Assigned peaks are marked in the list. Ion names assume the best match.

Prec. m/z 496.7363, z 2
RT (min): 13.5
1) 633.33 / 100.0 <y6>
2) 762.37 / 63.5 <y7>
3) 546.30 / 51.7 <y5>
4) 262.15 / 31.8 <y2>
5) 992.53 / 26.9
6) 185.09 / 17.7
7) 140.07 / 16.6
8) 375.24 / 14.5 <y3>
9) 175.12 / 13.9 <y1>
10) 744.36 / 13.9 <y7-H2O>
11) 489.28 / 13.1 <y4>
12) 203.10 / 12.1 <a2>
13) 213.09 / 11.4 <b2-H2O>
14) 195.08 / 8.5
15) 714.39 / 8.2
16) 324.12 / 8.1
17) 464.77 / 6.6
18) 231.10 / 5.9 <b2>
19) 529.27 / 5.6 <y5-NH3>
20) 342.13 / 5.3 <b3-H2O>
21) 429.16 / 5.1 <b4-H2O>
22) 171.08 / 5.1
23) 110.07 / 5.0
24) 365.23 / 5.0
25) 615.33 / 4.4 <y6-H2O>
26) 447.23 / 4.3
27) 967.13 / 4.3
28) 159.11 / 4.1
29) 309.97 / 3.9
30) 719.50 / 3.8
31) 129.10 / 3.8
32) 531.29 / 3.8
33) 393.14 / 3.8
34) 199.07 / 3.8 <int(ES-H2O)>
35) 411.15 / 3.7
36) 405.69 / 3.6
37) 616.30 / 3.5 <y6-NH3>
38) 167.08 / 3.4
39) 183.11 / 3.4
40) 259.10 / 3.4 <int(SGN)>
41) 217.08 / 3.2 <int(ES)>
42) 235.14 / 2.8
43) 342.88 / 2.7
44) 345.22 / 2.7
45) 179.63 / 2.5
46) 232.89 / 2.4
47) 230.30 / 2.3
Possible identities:
  ETESGNISR, probability 0.99
Formula: C38H65N13O18 | Monoisotopic mass: 991.4571 Da | Precursor error: +1.0 ppm | Matched intensity: 68% | Bonds covered: 7 of 8 | Protein: RNA cytosine C(5)-methyltransferase NSUN2 (NSUN2, Q08J23) | Protein positions: 152-160 | Organism: Homo sapiens

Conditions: Source species: Homo sapiens. Experimental condition: material: primary tumor tissue (colon); clinical group: colorectal adenocarcinoma; extract: HLA class I peptides (W6/32 immunoprecipitation). A protease was not used on the sample before the peptides were measured. The data come from Orbitrap Ascend.